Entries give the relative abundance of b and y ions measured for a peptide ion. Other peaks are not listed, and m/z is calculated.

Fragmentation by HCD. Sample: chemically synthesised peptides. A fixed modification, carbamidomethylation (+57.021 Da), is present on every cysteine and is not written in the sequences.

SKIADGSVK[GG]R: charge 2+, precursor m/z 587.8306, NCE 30
175.119 | 7 (y1)
216.134 | 60 (b2)
258.145 | 4 (b5++)
329.218 | 26 (b3)
400.255 | 8 (b4)
417.257 | 4 (y2)
480.267 | 3 (y8++)
515.282 | 12 (b5)
516.325 | 3 (y3)
544.315 | 10 (y9++)
603.357 | 6 (y4)
660.379 | 44 (y5)
775.406 | 41 (y6)
846.443 | 100 (y7)
959.527 | 71 (y8)

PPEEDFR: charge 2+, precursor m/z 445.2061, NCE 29
175.119 | 6 (y1)
195.113 | 3 (b2)
322.187 | 100 (y2)
324.155 | 2 (b3)
396.680 | 80 (y6++)
437.214 | 5 (y3)
453.198 | 2 (b4)
566.257 | 17 (y4)
568.225 | 41 (b5)
695.299 | 26 (y5)
792.352 | 98 (y6)

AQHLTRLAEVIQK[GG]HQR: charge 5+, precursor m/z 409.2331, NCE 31
175.119 | 34 (y1)
200.103 | 18 (b2)
220.622 | 20 (y3++)
228.130 | 2 (y4+++)
276.150 | 3 (b5++)
303.178 | 52 (y2)
308.510 | 2 (y6+++)
337.162 | 21 (b3)
340.858 | 4 (b9+++)
341.691 | 16 (y4++)
354.201 | 21 (b6++)
405.720 | 20 (y5++)
410.743 | 19 (b7++)
440.236 | 83 (y3)
446.262 | 48 (b8++)
450.246 | 6 (b4)
462.262 | 49 (y6++)
497.955 | 4 (y11+++)
510.783 | 100 (b9++)
511.796 | 26 (y7++)
531.638 | 22 (y12+++)
560.317 | 17 (b10++)
569.332 | 19 (y13+++)
576.318 | 3 (y8++)
611.836 | 4 (y9++)
615.018 | 4 (y14+++)
682.374 | 31 (y4)
707.395 | 3 (b6)
810.433 | 21 (y5)
891.516 | 3 (b8)
923.517 | 3 (y6)
1020.559 | 17 (b9)
1119.627 | 3 (b10)

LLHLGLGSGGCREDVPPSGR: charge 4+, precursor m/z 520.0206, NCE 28
175.119 | 2 (y1)
208.616 | 7 (y4++)
257.143 | 96 (y5++)
319.172 | 8 (y3)
364.234 | 20 (b3)
396.242 | 1 (b8++)
416.225 | 100 (y4)
477.318 | 7 (b4)
489.245 | 4 (b14+++)
513.278 | 65 (y5)
534.340 | 10 (b5)
586.777 | 3 (y10++)
612.346 | 3 (y6)
615.288 | 8 (y11++)
643.799 | 24 (y12++)
647.424 | 9 (b6)
687.315 | 10 (y13++)
704.445 | 9 (b7)
715.826 | 14 (y14++)
727.373 | 2 (y7)
733.364 | 90 (b14++)
782.899 | 55 (b15++)
791.477 | 3 (b8)

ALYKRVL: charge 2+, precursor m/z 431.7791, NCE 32
132.102 | 1 (y1)
185.128 | 11 (b2)
316.698 | 2 (b5++)
339.719 | 29 (y5++)
387.271 | 10 (y3)
396.261 | 17 (y6++)
515.366 | 38 (y4)
678.430 | 100 (y5)
791.514 | 6 (y6)

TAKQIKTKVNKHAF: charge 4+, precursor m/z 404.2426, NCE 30
166.086 | 100 (y1)
173.092 | 26 (b2)
237.123 | 37 (y2)
301.187 | 5 (b3)
308.664 | 2 (y5++)
335.716 | 3 (b6++)
358.198 | 5 (y6++)
374.182 | 26 (y3)
386.240 | 3 (b7++)
414.263 | 7 (b11+++)
422.245 | 7 (y7++)
429.246 | 19 (b4)
438.594 | 5 (y11+++)
450.287 | 19 (b8++)
459.949 | 20 (b12+++)
472.769 | 28 (y8++)
481.293 | 81 (y12+++)
483.628 | 34 (b13+++)
499.821 | 2 (b9++)
502.277 | 8 (y4)
504.972 | 88 (y13+++)
536.817 | 27 (y9++)
542.330 | 12 (b5)
593.359 | 28 (y10++)
616.320 | 15 (y5)
620.890 | 14 (b11++)
657.388 | 36 (y11++)
670.425 | 3 (b6)
715.389 | 14 (y6)
843.484 | 5 (y7)
944.531 | 6 (y8)
1072.626 | 3 (y9)

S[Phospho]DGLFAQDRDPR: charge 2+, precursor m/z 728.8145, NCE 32
175.119 | 6 (y1)
272.172 | 100 (y2)
543.300 | 2 (y4)
587.802 | 1 (y10++)
1185.457 | 6 (b10)

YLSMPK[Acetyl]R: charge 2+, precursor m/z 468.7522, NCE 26
175.119 | 4 (y1)
277.155 | 17 (b2)
345.224 | 1 (y2)
364.187 | 10 (b3)
387.221 | 1 (y6++)
442.277 | 32 (y3)
573.318 | 9 (y4)
660.350 | 100 (y5)
773.434 | 9 (y6)